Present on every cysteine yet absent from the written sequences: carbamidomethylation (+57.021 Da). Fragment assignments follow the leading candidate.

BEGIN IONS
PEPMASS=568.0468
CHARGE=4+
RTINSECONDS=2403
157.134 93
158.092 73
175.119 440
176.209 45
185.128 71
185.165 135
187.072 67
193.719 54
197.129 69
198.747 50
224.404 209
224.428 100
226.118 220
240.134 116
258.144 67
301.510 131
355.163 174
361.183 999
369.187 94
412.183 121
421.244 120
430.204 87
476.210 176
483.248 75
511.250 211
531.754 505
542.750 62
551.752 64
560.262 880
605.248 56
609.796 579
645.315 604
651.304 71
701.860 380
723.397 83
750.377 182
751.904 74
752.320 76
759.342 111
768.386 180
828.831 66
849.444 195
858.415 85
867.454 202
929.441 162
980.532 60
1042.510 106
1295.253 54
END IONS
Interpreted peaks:
y3 361.183
y10^2 560.262
y12^2 645.315
y11^2 609.796
y9^2 531.754
y1 175.119
y13^2 701.860
PQ internal 226.118
PQEGV internal 511.250
b8 867.454
b8-18 849.444
b7-18 750.377
b7 768.386
y4 476.210
PQE internal 355.163
PQEG internal 412.183
b2-18 240.134
LA-28 internal 157.134
y6 752.320
y1-17 158.092
b6-18 651.304
LA internal 185.128
EG internal 187.072
b2 258.144
y10-17^2 551.752
b9 980.532
y5 605.248
Proposed peptide: EKPQEGVVLAVGPGRFEN(+0.98)GER [very high]
Modifications: deamidation on N18
Monoisotopic mass: 2268.1499 Da
Precursor error: +3.6 ppm
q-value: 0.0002
Taxon: Streptomyces peucetius
Precursor neutral mass: 2268.158 Da
Order not shown by the fragments: E1-K2, P3-V7, P13-R15, G19-E20

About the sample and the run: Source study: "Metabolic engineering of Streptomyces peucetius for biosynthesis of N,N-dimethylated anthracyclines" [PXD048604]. The sample was sourced from Streptomyces peucetius subsp. caesius. The industrial Streptomyces peucetius strain G001 was engineered with aclarubicin and rhodomycin pathway genes and a dnrS deletion to produce N,N-dimethylated anthracyclines. Label-free quantitative proteomics of the engineered strain MAG304, grown in E1 medium and harvested after 2, 3 or 4 days, was used to check whether the P450 DoxA is abundant enough. enzyme=trypsin. MS2 spectra: HCD, acquired on Q Exactive HF.